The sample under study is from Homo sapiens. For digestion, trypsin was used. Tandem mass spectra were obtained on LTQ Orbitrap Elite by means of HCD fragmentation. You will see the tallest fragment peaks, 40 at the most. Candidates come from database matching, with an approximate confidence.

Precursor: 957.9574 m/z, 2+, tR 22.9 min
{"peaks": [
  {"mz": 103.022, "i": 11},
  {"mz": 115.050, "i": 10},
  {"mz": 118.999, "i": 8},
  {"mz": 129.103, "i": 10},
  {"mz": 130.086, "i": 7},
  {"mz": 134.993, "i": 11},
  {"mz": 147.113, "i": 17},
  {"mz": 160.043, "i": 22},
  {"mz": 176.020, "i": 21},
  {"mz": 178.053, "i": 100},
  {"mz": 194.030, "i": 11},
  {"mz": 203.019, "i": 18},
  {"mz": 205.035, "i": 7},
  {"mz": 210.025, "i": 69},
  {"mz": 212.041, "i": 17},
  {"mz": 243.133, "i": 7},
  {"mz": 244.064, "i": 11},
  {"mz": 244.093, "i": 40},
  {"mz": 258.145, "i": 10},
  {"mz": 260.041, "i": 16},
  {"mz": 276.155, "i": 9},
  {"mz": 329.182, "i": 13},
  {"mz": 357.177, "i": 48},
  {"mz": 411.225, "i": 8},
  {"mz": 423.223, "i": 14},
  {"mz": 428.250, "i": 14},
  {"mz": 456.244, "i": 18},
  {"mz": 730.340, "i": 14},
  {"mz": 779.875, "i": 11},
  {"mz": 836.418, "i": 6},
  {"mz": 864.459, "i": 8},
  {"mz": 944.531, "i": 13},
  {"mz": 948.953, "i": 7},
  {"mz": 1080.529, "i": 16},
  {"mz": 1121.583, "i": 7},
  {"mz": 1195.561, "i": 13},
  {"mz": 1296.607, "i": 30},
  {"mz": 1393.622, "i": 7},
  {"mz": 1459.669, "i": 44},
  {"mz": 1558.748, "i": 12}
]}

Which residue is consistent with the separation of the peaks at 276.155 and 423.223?
The difference is 147.068, which corresponds to phenylalanine (F), residue mass 147.068.

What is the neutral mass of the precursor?
M = (m/z − 1.00728) × 2 = 1913.900 Da.

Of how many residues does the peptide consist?
17 residues long.

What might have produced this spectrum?
GGELVYTDSEARDVFEK (near certain, 99%)

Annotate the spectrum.
b4+ 357.177
y12+ 1459.669
b3+ 244.093
y11+ 1296.607
b5+ 456.244
y1+ 147.113
y9+ 1080.529
a5+ 428.250
y3+ 423.223
y12++ 730.340
a4+ 329.182
y10+ 1195.561
y13+ 1558.748
y13++ 779.875
b2+ 115.050
y1-H2O+ 129.103
y2-H2O+ 258.145
y2+ 276.155
y7+ 864.459
int. EL 243.133
y1-NH3+ 130.086
prec-H2O++ 948.953
b13+ 1393.622
y14++ 836.418

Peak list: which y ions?
y1, y2, y3, y7, y9, y10, y11, y12, y13 and y14.